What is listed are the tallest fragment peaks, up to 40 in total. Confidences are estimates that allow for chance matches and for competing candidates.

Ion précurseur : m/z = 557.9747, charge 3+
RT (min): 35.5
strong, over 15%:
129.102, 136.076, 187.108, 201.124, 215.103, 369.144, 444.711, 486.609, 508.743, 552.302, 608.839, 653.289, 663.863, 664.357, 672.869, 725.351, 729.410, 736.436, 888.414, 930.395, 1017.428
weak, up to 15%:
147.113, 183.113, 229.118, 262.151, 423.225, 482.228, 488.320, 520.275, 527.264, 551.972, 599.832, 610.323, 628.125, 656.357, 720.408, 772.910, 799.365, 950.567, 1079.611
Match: DVIQHETIGKKFEK
Reliability: 0.99
Close rivals: -
Formula: C75H122N20O23 | Calculated monoisotopic mass: 1670.8992 Da | Precursor mass error: +1.9 ppm | Explained intensity: 53% | Backbone bonds with an ion: 8 of 13 | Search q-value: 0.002 | Observed mass: 1670.902 Da | Order not shown by the fragments: D1-V2, T7-I8, G9-K11, F12-E13
Fragment ions: y1-18 = 129.102, y1 = 147.113, a2 = 187.108, b2 = 215.103, y3 = 423.225, y12(3+) = 486.609, p-18(3+) = 551.972, p-17(3+) = 552.302, y10-18(2+) = 599.832, y10(2+) = 608.839, y11-18(2+) = 663.863, y11-17(2+) = 664.357, y11(2+) = 672.869, y12-18(2+) = 720.408, y12(2+) = 729.410, y6 = 736.436, y8 = 950.567, y9 = 1079.611

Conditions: Taxon: Homo sapiens. Sample conditions: extract: HLA-I bound peptides (immunoprecipitation). Enzyme: none (no digestion step). The peptide ions were fragmented by HCD; the mass spectrometer was Orbitrap Fusion Lumos.